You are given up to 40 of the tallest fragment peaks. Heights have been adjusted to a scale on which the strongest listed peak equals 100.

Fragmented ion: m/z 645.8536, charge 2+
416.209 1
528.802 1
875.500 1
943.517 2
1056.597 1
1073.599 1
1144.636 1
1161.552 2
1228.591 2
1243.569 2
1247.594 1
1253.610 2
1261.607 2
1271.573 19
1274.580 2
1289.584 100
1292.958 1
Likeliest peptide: SFIGLKTQPTAQ - 0.90
Modified residues: none; Chemical formula: C58H95N15O18; Calculated mass: 1289.6980 Da; Matched intensity: 6%; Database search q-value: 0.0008; Residues the ladder does not order: S1-F2, G4-Q8, P9-T10
Assigned peaks: 416.21 y(4), 943.52 y(9), 1056.60 y(10), 528.80 y(10)++, 875.50 b(8), 1073.60 b(10), 1144.64 b(11)

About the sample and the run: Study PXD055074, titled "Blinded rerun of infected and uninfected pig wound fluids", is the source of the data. The origin of the sample is Sus scrofa domesticus. Sample details: material: wound fluid from dressing; time: 24 hours post infection (day 1); extract: endogenous peptides (30 kDa filtrate). Proteins were digested with trypsin. The instrument was timsTOF HT.